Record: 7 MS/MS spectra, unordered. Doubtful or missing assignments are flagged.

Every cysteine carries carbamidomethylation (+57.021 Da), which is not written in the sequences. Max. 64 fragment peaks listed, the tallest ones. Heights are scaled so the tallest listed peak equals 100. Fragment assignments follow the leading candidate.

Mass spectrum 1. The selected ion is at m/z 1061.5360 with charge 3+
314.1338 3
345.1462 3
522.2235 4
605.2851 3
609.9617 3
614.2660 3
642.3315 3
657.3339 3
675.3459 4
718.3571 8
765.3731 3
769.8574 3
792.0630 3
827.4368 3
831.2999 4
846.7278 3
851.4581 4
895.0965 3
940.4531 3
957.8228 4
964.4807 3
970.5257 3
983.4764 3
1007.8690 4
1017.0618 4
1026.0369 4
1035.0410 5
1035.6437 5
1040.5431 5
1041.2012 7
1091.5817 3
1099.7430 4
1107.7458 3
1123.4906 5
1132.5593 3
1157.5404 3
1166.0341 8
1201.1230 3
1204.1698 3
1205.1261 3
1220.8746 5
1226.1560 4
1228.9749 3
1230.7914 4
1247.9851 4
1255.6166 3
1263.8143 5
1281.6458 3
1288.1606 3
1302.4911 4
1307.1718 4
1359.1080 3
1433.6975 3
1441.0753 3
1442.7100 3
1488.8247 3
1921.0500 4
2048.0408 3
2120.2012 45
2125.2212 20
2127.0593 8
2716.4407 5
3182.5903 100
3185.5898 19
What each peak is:
m/z 3182.5903: precursor
m/z 718.3571: y7
m/z 675.3459: b6
m/z 1026.0369: b20-NH3^2
m/z 1921.0500: b19-H2O
m/z 964.4807: y18^2
m/z 765.3731: y14^2
m/z 1281.6458: b24^2
m/z 827.4368: b16^2
m/z 657.3339: b6-H2O
Peptide candidates:
  NQAFLTGSHISVADLVAITELM(+15.99)HPVSAGCK [tentative, 60%]

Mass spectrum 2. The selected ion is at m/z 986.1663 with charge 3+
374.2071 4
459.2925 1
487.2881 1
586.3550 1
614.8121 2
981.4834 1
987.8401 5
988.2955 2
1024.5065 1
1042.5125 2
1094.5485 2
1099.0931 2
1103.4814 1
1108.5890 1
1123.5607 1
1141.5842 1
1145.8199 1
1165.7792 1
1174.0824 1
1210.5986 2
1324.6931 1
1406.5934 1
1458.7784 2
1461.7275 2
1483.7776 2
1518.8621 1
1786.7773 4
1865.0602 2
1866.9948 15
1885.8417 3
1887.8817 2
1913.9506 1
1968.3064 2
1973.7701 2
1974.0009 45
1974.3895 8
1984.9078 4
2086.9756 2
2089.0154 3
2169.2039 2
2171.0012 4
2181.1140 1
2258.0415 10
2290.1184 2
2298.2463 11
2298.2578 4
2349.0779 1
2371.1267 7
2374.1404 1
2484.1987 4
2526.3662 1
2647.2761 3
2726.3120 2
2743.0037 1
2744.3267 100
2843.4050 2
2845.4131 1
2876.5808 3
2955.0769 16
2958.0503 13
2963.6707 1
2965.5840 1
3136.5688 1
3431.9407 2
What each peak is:
m/z 2744.3267: y25
m/z 2258.0415: y21
m/z 2371.1267: y22
m/z 1984.9078: y18
m/z 2484.1987: y23
m/z 1786.7773: y16
m/z 2171.0012: y20
m/z 374.2071: int(PYL)
m/z 1885.8417: y17
m/z 2647.2761: y24
m/z 2843.4050: y26
m/z 2726.3120: y25-H2O
m/z 487.2881: int(PYLL)
m/z 1406.5934: y12
m/z 1103.4814: y9
m/z 586.3550: b5
Peptide candidates:
  LVPYLLSSVVVHSGVSSESGHYYSYAR [firm, 99%]
Molecular formula: C135H202N34O41
Monoisotopic mass: 2955.4767 Da
Protein match: Ubiquitin carboxyl-terminal hydrolase 38 (Usp38, Q8BW70)
Order not fixed by the main ion series: S8-V9, H12-V15, S16-E18, S19-R27

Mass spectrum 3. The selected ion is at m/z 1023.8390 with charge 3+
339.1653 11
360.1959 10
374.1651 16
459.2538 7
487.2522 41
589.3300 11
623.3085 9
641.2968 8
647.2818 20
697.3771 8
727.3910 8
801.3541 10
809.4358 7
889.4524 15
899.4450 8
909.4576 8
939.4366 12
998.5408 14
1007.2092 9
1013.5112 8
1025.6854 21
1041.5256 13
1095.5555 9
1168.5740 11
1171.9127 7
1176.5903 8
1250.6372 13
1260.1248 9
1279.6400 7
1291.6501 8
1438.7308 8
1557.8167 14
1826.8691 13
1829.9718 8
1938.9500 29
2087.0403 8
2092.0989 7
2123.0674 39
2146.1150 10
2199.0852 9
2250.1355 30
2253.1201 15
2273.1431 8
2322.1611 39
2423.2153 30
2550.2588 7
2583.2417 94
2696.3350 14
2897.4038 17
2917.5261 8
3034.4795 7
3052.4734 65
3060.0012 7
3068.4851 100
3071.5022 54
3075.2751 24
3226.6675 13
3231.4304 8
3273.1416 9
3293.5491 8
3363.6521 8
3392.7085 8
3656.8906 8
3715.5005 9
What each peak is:
m/z 2583.2417: y24
m/z 487.2522: b5
m/z 2322.1611: y22
m/z 2123.0674: y20
m/z 2423.2153: y23
m/z 1938.9500: y18
m/z 647.2818: b6
m/z 2897.4038: y27
m/z 374.1651: b4
m/z 889.4524: y8
m/z 2696.3350: y25
m/z 589.3300: y6
m/z 801.3541: b8-H2O
m/z 459.2538: a5
Peptide candidates:
  ATSNICTAQALLANMAAM(+15.99)FAIYHGSQGLK [fair, 75%]
  ATSNICTAQALLANM(+15.99)AAMFAIYHGSQGLK [speculative, 10%]
Protein match: Glycine dehydrogenase (decarboxylating), mitochondrial (Gldc, Q91W43)

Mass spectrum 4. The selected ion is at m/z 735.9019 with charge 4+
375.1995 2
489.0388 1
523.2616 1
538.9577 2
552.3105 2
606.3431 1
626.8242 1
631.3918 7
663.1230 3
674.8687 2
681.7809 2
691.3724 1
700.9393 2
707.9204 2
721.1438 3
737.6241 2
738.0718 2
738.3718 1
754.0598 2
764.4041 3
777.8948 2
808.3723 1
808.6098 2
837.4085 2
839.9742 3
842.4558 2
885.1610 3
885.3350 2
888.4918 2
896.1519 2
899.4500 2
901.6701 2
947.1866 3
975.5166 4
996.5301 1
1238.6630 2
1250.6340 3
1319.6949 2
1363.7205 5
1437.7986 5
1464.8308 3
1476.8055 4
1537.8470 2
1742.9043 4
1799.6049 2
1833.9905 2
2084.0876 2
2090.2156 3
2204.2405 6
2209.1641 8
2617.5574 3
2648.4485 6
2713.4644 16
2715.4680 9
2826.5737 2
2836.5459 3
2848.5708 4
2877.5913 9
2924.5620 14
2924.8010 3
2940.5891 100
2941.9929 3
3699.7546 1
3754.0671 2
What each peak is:
m/z 2940.5891: precursor
m/z 2713.4644: y22
m/z 631.3918: y5
m/z 1363.7205: y11
m/z 1476.8055: y12
m/z 975.5166: y8
m/z 1742.9043: y14
m/z 1250.6340: y10
m/z 2826.5737: y23
m/z 552.3105: y9^2
m/z 375.1995: b3
Peptide candidates:
  NLFNELRIVVEHIIM(+15.99)KPSCPLFVR [good, 90%]
Molecular formula: C134H218N36O34S2
Monoisotopic mass: 2939.5878 Da
Protein match: Transmembrane protein 33 (Tmem33, Q9CR67)
Order not fixed by the main ion series: N4-V10, E11-H12, P17-C19, P20-R24

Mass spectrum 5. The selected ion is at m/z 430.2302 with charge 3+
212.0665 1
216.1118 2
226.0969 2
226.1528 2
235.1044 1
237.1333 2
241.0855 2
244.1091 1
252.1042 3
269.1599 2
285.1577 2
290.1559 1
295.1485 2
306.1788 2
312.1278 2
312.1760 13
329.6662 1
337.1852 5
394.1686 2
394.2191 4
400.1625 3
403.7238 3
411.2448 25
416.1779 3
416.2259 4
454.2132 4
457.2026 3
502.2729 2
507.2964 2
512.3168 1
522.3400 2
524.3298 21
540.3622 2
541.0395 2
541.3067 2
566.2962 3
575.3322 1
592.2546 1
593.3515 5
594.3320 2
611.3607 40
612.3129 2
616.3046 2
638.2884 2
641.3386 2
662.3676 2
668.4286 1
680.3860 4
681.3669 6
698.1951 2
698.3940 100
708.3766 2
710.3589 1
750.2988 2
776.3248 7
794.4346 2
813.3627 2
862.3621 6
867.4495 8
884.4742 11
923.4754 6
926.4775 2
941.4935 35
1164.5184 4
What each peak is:
m/z 698.3940: y6
m/z 611.3607: y5
m/z 941.4935: y8
m/z 411.2448: y3
m/z 524.3298: y4
m/z 312.1760: y2
m/z 884.4742: y7
m/z 867.4495: y7-NH3
m/z 681.3669: y6-NH3
m/z 923.4754: y8-H2O
m/z 593.3515: y5-H2O
m/z 394.2191: y3-NH3
m/z 680.3860: y6-H2O
m/z 295.1485: y2-NH3
m/z 507.2964: y4-NH3
m/z 237.1333: int(VH)
m/z 306.1788: y5^2
m/z 594.3320: y5-NH3
m/z 216.1118: int(GW-CO)
m/z 235.1044: b2
m/z 244.1091: int(GW)
Peptide candidates:
  FSLGWSSLVHR [firm, 99%]
Molecular formula: C60H89N17O15
Monoisotopic mass: 1287.6724 Da
Protein match: Mitofusin-1 (Mfn1, Q811U4)
Order not fixed by the main ion series: F1-S2, H10-R11

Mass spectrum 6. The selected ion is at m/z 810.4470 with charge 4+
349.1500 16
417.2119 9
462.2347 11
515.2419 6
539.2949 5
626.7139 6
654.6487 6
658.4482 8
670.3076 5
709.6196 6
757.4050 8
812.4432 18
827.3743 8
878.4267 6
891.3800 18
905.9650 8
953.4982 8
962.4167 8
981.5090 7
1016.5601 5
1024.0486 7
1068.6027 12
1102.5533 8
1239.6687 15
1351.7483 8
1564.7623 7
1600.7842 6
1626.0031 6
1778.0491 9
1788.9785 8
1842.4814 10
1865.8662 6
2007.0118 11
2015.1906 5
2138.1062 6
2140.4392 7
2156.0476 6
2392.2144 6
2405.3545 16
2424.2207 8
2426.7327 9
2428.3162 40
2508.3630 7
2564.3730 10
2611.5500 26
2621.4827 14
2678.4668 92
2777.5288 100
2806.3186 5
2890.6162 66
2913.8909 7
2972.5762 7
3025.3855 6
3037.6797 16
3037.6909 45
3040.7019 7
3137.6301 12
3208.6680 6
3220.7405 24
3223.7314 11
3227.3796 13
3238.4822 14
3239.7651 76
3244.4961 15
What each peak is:
m/z 2777.5288: y24
m/z 2678.4668: y23
m/z 2890.6162: y25
m/z 3037.6909: y26
m/z 2405.3545: y21
m/z 349.1500: b3
m/z 1068.6027: y10
m/z 462.2347: b4
m/z 1778.0491: y16
Peptide candidates:
  SNFLVLCYLHDVKNILQLHDLTTGALLK [good, 90%]
Molecular formula: C148H240N38O41S
Monoisotopic mass: 3237.7584 Da
Protein match: Prolyl endopeptidase (Prep, Q9QUR6)
Order not fixed by the main ion series: S1-N2, L6-C7, Y8-V12, K13-L18, H19-K28

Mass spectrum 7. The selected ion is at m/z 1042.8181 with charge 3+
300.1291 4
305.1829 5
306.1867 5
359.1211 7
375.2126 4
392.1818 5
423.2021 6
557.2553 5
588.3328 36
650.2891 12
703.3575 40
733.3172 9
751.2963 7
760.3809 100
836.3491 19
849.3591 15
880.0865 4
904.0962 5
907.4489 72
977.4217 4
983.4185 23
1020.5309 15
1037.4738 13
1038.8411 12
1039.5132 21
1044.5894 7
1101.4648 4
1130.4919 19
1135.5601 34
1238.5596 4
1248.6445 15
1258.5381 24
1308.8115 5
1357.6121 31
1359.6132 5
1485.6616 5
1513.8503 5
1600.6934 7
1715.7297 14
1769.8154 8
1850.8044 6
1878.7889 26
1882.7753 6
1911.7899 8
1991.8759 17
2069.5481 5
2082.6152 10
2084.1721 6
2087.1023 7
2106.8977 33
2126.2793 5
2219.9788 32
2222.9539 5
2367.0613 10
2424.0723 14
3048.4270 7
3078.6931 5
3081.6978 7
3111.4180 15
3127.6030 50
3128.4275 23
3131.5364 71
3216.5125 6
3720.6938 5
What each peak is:
m/z 760.3809: y8
m/z 907.4489: y9
m/z 703.3575: y7
m/z 588.3328: y6
m/z 1135.5601: y11
m/z 2106.8977: b17
m/z 2219.9788: b18
m/z 1357.6121: b11
m/z 1878.7889: b15
m/z 1258.5381: b10
m/z 983.4185: b8
m/z 836.3491: b7
m/z 1130.4919: b9
m/z 1991.8759: b16
m/z 1020.5309: y10
m/z 1248.6445: y12
m/z 1715.7297: b14
m/z 2424.0723: b20
m/z 650.2891: b5
m/z 2367.0613: b19
m/z 1769.8154: y16
m/z 1600.6934: b13
m/z 359.1211: int(QDD)
m/z 423.2021: int(FFQ)
m/z 392.1818: int(DYL)
m/z 305.1829: y3
m/z 1485.6616: b12
Peptide candidates:
  ILM(+15.99)EM(+15.99)GEFFQVQDDYLDLFGDPSVTGK [firm, 99%]
Molecular formula: C140H208N30O47S2
Monoisotopic mass: 3125.4250 Da
Protein match: Farnesyl pyrophosphate synthase (Fdps, Q920E5)
Order not fixed by the main ion series: I1-M5, G6-E7, P22-V24, T25-K27

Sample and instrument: Sample organism: Mus musculus. Cleaved with trypsin. Acquired on timsTOF Pro. Note that fragments of known charge are reported as if singly charged.